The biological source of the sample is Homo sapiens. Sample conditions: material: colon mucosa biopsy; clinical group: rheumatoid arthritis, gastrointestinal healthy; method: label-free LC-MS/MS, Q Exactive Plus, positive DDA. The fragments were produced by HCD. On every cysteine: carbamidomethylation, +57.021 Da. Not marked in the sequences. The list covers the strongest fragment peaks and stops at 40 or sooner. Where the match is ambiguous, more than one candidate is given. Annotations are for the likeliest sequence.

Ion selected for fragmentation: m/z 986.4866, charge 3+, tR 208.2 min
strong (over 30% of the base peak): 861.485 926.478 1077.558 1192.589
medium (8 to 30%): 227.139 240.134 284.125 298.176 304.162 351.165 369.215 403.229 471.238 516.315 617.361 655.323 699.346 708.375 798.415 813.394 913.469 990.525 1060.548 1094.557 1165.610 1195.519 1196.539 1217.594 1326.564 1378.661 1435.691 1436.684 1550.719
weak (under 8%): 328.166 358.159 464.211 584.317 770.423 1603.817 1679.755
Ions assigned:
* 304.16 = y2 +ER
* 403.23 = y3 +V
* 516.32 = y4 +L
* 617.36 = y5 +T
* 861.49 = y7 +PF
* 990.53 = y8 +E
* 1077.56 = y9 +S
* 1192.59 = y10 +D
* 1378.66 = y11 +W
* 1435.69 = y12 +G
* 1550.72 = y13 +D
* 1679.76 = y14 +E
* 471.24 = b4
* 584.32 = b5 +L
* 699.35 = b6 +D
* 798.42 = b7 +V
* 926.48 = b8 +Q
* 1094.56 = b10 +PA
* 1165.61 = b11 +A
* 770.42 = a7
* 240.13 = internal-PAA
* 358.16 = internal-LED
* 1436.68 = y12 13C
Candidate: IYGHLDVQPAALEDGWDSEPFTLVER - 99%
PTMs: none | Calculated monoisotopic mass: 2956.4243 Da | Share of listed intensity explained: 71% | Cleavages seen: 19 of 25 | Taxon: Homo sapiens